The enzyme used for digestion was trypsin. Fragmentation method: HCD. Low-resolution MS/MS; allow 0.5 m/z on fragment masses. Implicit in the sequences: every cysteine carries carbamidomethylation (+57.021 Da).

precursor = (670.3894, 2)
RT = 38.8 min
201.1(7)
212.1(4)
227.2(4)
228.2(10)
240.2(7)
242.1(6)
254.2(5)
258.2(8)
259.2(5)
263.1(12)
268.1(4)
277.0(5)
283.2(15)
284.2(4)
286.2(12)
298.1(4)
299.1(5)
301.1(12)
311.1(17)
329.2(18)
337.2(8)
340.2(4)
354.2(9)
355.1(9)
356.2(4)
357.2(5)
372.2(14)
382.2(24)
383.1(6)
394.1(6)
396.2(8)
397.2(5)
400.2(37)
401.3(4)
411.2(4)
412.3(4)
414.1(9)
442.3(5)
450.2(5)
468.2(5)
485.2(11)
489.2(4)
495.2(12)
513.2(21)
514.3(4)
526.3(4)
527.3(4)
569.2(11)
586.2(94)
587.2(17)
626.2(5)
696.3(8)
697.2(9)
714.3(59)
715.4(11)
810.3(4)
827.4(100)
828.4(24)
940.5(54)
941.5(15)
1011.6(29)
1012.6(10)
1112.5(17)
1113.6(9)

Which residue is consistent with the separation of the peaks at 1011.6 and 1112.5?
A difference of 100.9 is observed; it matches threonine (T), residue mass 101.0.

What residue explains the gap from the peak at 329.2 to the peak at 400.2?
The gap is 71.0, which matches alanine (A), residue mass 71.0.

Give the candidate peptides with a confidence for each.
AGVTAIIQPGGSIR (confidence 99%)

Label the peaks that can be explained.
489.2 is y5, 586.2 is y6, 714.3 is y7, 827.4 is y8, 940.5 is y9, 1011.6 is y10, 1112.5 is y11, 228.2 is b3, 329.2 is b4, 400.2 is b5, 513.2 is b6, 357.2 is y3-H2O, 569.2 is y6-NH3, 696.3 is y7-H2O, 697.2 is y7-NH3, 311.1 is b4-H2O, 382.2 is b5-H2O, 495.2 is b6-H2O, 301.1 is a4, 372.2 is a5, 485.2 is a6, 414.1 is y8^2 or y4-H2O, 401.3 is b5+i, 514.3 is b6+i, 587.2 is y6+i, 715.4 is y7+i, 828.4 is y8+i, 941.5 is y9+i, 1012.6 is y10+i, 1113.6 is y11+i

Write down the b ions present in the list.
b3, b4, b5 and b6.

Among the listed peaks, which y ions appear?
y5, y6, y7, y8, y9, y10 and y11.